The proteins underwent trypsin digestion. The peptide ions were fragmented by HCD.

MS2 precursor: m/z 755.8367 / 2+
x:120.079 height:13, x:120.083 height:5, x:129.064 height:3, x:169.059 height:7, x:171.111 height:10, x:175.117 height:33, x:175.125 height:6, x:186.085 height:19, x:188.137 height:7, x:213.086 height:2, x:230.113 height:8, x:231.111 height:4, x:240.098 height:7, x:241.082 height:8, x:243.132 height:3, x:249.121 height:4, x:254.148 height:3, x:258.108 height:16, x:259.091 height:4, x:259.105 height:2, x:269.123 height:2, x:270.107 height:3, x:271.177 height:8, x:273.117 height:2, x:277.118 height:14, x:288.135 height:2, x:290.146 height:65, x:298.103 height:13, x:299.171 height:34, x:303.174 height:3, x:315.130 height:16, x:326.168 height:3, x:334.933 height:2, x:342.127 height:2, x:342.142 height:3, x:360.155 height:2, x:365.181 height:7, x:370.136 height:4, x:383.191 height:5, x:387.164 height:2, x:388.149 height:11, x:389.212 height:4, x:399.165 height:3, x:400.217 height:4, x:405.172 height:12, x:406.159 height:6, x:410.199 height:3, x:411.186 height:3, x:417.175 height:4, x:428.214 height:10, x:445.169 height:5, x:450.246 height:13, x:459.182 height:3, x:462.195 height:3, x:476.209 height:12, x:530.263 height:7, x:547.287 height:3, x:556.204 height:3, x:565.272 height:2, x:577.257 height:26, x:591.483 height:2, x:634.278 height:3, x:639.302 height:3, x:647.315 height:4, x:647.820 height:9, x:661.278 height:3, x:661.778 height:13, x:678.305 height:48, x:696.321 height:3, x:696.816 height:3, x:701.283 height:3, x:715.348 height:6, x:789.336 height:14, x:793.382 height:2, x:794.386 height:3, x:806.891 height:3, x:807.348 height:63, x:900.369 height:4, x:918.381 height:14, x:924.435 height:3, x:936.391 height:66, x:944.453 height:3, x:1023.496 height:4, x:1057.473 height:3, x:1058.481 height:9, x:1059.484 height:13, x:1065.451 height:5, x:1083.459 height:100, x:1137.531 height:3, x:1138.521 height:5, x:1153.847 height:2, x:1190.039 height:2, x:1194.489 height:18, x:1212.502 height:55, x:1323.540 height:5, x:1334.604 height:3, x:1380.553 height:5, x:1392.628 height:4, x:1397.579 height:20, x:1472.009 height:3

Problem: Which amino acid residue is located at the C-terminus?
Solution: Arginine (R).

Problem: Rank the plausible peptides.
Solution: {"LGQEFEETTADN(+0.98)R": 0.99}

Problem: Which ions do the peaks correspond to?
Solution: 120.079 (F immonium); 171.111 (b2); 175.117 (y1); 186.085 (internal GQ); 230.113 (internal QE-CO); 240.098 (internal QE-H2O); 241.082 (internal EE-H2O); 249.121 (internal EF-CO); 258.108 (internal QE); 259.091 (internal EE); 259.105 (internal EF-H2O); 271.177 (a3); 273.117 (y2-NH3); 277.118 (internal EF); 290.146 (y2); 299.171 (b3); 315.130 (internal GQE); 387.164 (y3-H2O); 388.149 (y3-NH3); 400.217 (a4); 405.172 (y3); 406.159 (internal EFE); 410.199 (b4-H2O); 411.186 (b4-NH3); 428.214 (b4); 459.182 (y4-NH3); 462.195 (internal GQEF); 476.209 (y4); 577.257 (y5); 661.278 (y6-NH3); 661.778 (y11-H2O^2+); 678.305 (y6); 789.336 (y7-H2O); 807.348 (y7); 918.381 (y8-H2O); 936.391 (y8); 1065.451 (y9-H2O); 1083.459 (y9); 1194.489 (y10-H2O); 1212.502 (y10); 1323.540 (y11-NH3); 1380.553 (y12-NH3); 1397.579 (y12)

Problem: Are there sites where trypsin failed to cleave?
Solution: The peptide contains none.

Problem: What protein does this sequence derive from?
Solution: Myelin P2 protein (PMP2, P02689), residues 67 to 79.

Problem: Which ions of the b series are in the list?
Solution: b2, b3 and b4.